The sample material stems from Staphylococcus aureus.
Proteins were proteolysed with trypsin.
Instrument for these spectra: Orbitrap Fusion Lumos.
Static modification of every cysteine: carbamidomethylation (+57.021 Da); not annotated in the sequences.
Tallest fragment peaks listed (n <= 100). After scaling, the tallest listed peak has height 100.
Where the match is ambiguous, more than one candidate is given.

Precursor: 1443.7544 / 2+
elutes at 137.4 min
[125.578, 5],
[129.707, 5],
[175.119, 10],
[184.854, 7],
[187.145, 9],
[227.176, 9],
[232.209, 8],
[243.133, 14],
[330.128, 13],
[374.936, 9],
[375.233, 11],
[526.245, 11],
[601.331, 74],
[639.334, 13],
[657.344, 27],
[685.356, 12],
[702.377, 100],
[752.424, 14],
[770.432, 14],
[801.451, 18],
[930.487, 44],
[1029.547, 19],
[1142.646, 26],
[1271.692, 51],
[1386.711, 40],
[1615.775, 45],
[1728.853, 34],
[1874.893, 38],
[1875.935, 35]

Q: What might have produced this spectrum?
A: ILTLEEALQFINDDELVEVTPESIR (prob. 99%)

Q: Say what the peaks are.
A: 702.377: y6 | 601.331: y5 | 1271.692: y11 | 1615.775: y14 | 930.487: y8 | 1386.711: y12 | 1875.935: y16 | 1728.853: y15 | 1142.646: y10 | 1029.547: y9 | 801.451: y7 | 770.432: b7 | 243.133: internal LE | 752.424: b7-H2O | 330.128: internal EEA | 685.356: y6-NH3 | 375.233: y3 | 175.119: y1 | 227.176: b2

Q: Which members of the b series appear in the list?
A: b2 and b7.

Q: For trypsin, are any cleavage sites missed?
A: There are none.